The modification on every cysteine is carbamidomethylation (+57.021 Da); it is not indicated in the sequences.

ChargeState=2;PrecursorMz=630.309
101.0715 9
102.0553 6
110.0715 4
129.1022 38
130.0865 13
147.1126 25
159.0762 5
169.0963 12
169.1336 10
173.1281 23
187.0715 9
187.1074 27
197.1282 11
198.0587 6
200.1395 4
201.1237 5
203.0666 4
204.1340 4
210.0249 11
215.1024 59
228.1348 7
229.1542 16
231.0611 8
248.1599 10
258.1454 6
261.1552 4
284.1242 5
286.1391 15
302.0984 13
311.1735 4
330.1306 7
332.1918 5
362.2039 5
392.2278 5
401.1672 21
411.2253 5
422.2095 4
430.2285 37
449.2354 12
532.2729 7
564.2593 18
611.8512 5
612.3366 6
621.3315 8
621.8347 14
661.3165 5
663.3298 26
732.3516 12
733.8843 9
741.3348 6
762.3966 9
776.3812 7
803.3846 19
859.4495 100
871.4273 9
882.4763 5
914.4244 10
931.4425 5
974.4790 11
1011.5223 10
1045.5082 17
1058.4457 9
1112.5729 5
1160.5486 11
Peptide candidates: {"VDADPVVDSSQK": 0.99}
Mods: none
Bonds covered: 10 of 11
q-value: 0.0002
From protein: Cytosolic acyl coenzyme A thioester hydrolase (ACOT7, O00154)
Location: 310-321
Measured neutral mass: 1258.603 Da
Stretches of unproven order: S10-Q11
Ion assignments: Q immonium = 101.0715; y(1)-H2O = 129.1022; y(1)-NH3 = 130.0865; y(1) = 147.1126; int. DA-CO = 159.0762; int. PV-CO = 169.1336; int. DA = 187.0715; a(2) = 187.1074; int. PV = 197.1282; int. DS = 203.0666; b(2) = 215.1024; a(3) = 258.1454; int. ADP = 284.1242; b(3) = 286.1391; int. DAD = 302.0984; y(3) = 362.2039; b(4) = 401.1672; int. DPVV = 411.2253; y(8)++ = 430.2285; y(4) = 449.2354; y(5) = 564.2593; y(6) = 663.3298; y(7) = 762.3966; y(8) = 859.4495; y(9) = 974.4790; y(10) = 1045.5082; y(11) = 1160.5486

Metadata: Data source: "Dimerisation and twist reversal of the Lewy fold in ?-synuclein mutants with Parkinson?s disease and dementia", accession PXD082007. Taxon: Homo sapiens. The sample: material: brain; extract: sarkosyl-insoluble fraction; method: label-free LC-MS/MS, Q Exactive Plus. The proteins had been digested by trypsin. Ion dissociation was performed by HCD.